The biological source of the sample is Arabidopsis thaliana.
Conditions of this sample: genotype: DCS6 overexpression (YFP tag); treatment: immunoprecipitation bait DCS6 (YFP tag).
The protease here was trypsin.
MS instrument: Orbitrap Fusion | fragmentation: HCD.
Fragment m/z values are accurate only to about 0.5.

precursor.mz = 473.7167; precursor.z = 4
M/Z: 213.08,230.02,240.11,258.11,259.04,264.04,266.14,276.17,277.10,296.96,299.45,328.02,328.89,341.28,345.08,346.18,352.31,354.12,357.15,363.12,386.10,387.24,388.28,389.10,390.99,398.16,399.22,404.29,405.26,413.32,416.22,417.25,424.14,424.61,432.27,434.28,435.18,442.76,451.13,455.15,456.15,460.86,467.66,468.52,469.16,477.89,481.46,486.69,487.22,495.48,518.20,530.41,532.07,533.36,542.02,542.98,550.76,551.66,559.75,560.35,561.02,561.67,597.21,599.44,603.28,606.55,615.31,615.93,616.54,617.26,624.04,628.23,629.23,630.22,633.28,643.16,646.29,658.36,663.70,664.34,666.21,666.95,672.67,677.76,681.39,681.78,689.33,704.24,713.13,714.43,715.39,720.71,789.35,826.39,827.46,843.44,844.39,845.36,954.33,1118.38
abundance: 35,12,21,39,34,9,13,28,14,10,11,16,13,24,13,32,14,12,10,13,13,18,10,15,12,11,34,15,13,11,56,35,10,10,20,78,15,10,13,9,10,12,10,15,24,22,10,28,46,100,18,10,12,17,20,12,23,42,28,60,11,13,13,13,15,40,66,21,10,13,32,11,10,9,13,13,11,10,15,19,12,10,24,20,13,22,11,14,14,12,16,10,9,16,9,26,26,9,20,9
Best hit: QM[+15.9949]SAPDQEAERNDKEK - 0.99
Chemical formula: C74H122N24O32S
Monoisotopic mass: 1890.8378 Da
Stretches of unproven order: Q1-S3, A9-E10, N12-D13, K14-K16
Annotated peaks: 258.11: b2-H2O+ or y2-H2O+, 276.17: y2+ or b2+, 346.18: b3-NH3+, 363.12: b3+, 404.29: y3+, 416.22: b4-H2O+ or y10+++, 434.28: b4+, 435.18: b4+ isotope, 487.22: y12+++, 495.48: y8++, 559.75: y9++, 624.04: y10++, 633.28: y5+, 646.29: b6+, 681.39: y11++, 789.35: y6+